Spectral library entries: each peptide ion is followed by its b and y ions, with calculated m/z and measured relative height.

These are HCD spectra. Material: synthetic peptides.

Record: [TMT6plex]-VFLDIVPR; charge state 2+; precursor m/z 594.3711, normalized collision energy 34
175.119 10 y1
272.172 20 y2
329.239 25 b1
371.240 4 y3
476.307 9 b2
484.324 100 y4
589.391 7 b3
599.351 5 y5
704.418 97 b4
712.435 4 y6
817.502 23 b5
859.504 22 y7
916.570 23 b6

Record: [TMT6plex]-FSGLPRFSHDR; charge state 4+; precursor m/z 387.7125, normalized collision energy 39
175.119 84 y1
214.106 9 y3(2+)
257.622 1 y4(2+)
290.146 27 y2
305.491 9 y7(3+)
331.156 1 y5(2+)
377.239 46 b1
409.207 7 y6(2+)
427.205 12 y3
444.269 11 b6(2+)
457.733 98 y7(2+)
464.271 62 b2
514.237 11 y4
517.803 1 b7(2+)
521.292 100 b3
542.786 7 y9(2+)
561.319 2 b8(2+)
586.302 6 y10(2+)
634.376 5 b4
661.305 18 y5

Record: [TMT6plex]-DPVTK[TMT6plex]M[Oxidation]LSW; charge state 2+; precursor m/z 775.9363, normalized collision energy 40
205.097 2 y1
292.129 3 y2
345.197 100 b1
442.250 5 b2
500.316 15 b5(2+)
541.318 10 b3
573.833 3 b6(2+)
630.375 1 b7(2+)
642.366 7 b4
673.891 1 b8(2+)

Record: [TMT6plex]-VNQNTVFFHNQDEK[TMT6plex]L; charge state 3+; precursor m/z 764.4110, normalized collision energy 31
329.239 16 b1
489.360 27 y2
556.799 73 y7(2+)
571.340 14 b3
618.402 46 y3
630.333 23 y8(2+)
658.851 30 b9(2+)
685.383 18 b4
703.867 16 y9(2+)
715.873 37 b10(2+)
733.429 55 y4
753.401 16 y10(2+)
779.902 13 b11(2+)
786.431 47 b5
837.415 22 b12(2+)
861.488 50 y5
885.499 81 b6
901.937 8 b13(2+)
975.531 100 y6
981.997 10 y14(2+)
1032.568 70 b7
1112.590 32 y7
1179.636 62 b8
1259.658 14 y8
1406.727 10 y9